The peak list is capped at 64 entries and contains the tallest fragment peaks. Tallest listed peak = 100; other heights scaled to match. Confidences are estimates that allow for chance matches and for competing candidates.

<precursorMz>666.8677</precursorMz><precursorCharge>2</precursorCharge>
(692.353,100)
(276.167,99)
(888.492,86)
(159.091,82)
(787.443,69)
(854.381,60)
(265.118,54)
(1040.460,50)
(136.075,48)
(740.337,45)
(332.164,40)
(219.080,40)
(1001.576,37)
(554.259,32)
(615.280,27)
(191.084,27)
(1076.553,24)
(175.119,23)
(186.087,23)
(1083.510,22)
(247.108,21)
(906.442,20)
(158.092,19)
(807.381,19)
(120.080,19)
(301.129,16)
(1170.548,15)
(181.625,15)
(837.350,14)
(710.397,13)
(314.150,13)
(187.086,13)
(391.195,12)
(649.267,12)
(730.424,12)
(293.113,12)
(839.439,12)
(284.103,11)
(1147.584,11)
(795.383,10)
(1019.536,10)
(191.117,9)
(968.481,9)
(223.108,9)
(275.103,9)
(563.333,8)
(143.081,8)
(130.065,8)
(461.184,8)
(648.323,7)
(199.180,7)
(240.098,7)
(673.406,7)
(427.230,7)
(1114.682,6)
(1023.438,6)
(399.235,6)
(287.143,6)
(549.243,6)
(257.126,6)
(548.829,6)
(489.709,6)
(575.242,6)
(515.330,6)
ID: SMLLTGGSAIGGLR
Probability: 99%
Chemical formula: C56H101N17O18S
Calculated monoisotopic mass: 1331.7231 Da
Share of listed intensity explained: 26%
Bonds covered: 8 of 13
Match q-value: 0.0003
Cleavage: one end was not made by the enzyme
Residues whose order the peaks leave open: S1-M2, S8-A9, I10-L13
Annotation: 888.492 -> y10+, 787.443 -> y9+, 332.164 -> b3+, 219.080 -> b2+, 1001.576 -> y11+, 191.084 -> a2+, 175.119 -> y1+, 158.092 -> y1-NH3+, 314.150 -> b3-H2O+, 730.424 -> y8+, 673.406 -> y7+, 548.829 -> y12-H2O++, 515.330 -> y5+

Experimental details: In terms of species, the sample is from Arabidopsis thaliana. Cleavage enzyme: trypsin. Instrument and fragmentation method: Orbitrap Fusion, HCD.